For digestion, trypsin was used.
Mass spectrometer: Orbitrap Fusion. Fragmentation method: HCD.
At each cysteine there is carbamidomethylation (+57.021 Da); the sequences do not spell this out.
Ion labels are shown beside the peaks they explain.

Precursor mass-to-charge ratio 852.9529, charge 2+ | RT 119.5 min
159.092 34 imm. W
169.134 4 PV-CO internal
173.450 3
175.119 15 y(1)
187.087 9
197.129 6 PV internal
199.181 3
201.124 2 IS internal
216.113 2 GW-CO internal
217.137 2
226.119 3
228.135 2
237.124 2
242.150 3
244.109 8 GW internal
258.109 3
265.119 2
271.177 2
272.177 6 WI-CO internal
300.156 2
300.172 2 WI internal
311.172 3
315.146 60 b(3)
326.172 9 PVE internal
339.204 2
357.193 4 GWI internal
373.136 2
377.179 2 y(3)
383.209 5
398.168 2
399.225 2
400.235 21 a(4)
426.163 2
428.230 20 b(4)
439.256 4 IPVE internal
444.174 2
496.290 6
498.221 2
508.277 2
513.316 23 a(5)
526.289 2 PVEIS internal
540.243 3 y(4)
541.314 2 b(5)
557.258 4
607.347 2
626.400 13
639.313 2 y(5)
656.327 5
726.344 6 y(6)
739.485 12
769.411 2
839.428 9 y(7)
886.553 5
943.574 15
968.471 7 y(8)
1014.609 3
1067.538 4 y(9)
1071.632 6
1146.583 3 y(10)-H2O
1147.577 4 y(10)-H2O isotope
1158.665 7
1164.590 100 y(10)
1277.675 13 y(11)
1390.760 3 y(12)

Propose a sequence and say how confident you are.
AGWIIPVEISVYSDR, confident, 99%

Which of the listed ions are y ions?
y1, y3, y4, y5, y6, y7, y8, y9, y10, y11 and y12.

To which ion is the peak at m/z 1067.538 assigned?
Ion y(9) is the peak at m/z 1067.538: the last 9 residues (VEISVYSDR), charge 1+.

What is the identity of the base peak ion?
The m/z 1164.590 peak is y(10), meaning the last 10 residues (PVEISVYSDR), charge 1+.

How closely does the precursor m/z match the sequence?
Using the theoretical m/z of 852.9514, one obtains an error of +1.7 ppm.